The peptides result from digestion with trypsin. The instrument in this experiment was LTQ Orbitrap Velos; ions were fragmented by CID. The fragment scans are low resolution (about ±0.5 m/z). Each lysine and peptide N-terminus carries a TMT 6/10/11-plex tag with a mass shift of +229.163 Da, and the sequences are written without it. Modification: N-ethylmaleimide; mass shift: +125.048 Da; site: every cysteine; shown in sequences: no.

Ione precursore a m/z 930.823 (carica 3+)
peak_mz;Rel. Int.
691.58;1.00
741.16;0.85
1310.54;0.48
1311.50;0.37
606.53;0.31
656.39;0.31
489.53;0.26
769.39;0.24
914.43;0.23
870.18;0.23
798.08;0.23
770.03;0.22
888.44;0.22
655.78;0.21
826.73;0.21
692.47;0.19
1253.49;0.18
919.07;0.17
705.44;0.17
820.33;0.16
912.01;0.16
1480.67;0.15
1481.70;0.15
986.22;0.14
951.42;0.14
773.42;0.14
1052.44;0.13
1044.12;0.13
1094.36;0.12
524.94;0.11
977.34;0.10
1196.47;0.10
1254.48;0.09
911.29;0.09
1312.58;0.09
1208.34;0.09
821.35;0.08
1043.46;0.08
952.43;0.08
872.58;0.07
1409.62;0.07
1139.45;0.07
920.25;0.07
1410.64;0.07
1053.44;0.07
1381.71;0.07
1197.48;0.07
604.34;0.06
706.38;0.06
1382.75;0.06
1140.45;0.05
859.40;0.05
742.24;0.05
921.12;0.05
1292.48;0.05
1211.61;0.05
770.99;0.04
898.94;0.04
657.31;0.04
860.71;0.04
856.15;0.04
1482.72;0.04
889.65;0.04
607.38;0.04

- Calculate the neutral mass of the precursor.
  With 1.00728 as the proton mass, (m/z − 1.00728) × 3 = 2789.447 Da.

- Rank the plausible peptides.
  * KGAFDAYVAVGGGSTMDTCK, high, 99%

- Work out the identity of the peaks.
  604.34 y2, 820.33 y4, 951.42 y5, 1052.44 y6, 1139.45 y7, 1196.47 y8, 1253.49 y9, 1310.54 y10, 1409.62 y11, 1480.67 y12, 489.53 b5++, 524.94 b6++, 1211.61 b7, 606.53 b7++, 1381.71 b9, 691.58 b9++, 769.39 b11++, 798.08 b12++, 826.73 b13++, 870.18 b14++, 986.22 b16++, 1043.46 b17++, 1208.34 b19++, 1292.48 y10-H2O, 655.78 y10++ or b8++, 705.44 y11++ or y3, 741.16 b10++ or y12++, 821.35 y4 isotope, 952.43 y5 isotope, 1053.44 y6 isotope, 1140.45 y7 isotope, 1197.48 y8 isotope, 1254.48 y9 isotope, 1311.50 y10 isotope, 1382.75 b9 isotope, 1410.64 y11 isotope, 1481.70 y12 isotope

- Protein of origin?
  Hydroxyacid-oxoacid transhydrogenase, mitochondrial (Adhfe1, Q8R0N6), residues 126 to 145.